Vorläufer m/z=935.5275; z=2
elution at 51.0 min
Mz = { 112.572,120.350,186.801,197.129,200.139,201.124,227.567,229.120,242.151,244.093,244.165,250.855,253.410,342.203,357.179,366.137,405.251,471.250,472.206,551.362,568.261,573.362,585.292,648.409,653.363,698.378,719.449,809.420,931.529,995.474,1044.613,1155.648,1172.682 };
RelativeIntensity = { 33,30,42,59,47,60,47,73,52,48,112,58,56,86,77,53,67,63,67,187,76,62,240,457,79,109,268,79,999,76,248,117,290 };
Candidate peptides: {"LDLENIQIPDAPPPIPK": 0.99}
Modifications: none
Formula: C86H140N20O26
Calculated monoisotopic mass: 1869.0248 Da
Precursor error: +8.4 ppm
Intensity explained: 85%
From protein: Engulfment and cell motility protein 1 (ELMO1, Q92556)
Neutral mass: 1869.040 Da
Stretches of unproven order: L1-D2, P9-D10, P13-I15, P16-K17
Interpreted peaks: a2 (201.12), b2 (229.12), int. IQ (242.15), int. EN (244.09), y2 (244.17), b3 (342.20), int. LEN (357.18), int. PPPI (405.25), b4 (471.25), int. DLEN (472.21), y5 (551.36), b5-NH3 (568.26), b5 (585.29), y6 (648.41), b6 (698.38), y7 (719.45), b7-NH3 (809.42), y9 (931.53), y10 (1044.61), y11-NH3 (1155.65), y11 (1172.68)

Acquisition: In terms of species, the sample is from Homo sapiens. Fragmentation technique: HCD.